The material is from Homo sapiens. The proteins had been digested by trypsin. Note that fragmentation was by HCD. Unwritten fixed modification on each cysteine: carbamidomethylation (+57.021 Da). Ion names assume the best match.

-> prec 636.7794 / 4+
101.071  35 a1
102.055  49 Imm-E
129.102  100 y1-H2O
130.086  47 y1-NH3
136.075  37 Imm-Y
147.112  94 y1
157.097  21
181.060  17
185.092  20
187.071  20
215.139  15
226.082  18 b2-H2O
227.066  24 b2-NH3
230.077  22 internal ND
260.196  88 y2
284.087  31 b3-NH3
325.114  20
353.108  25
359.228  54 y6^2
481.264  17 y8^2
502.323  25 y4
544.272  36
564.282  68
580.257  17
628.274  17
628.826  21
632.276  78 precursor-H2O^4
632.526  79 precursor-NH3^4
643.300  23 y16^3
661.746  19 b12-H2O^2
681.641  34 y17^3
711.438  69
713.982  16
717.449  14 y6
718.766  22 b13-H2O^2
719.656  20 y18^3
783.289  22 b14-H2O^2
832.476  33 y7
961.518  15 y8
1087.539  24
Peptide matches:
- QN[Deamidated]GSNDSDRYSDNEEDSKIELK: fairly high
Calculated monoisotopic mass: 2543.0896 Da | Precursor mass error: -0.4 ppm | Protein: Lamina-associated polypeptide 2, isoforms beta/gamma (TMPO, P42167) | Position in protein: 174-195 | Order not fixed by the main ion series: Q1-S4, S7-E14, S17-K18, I19-E20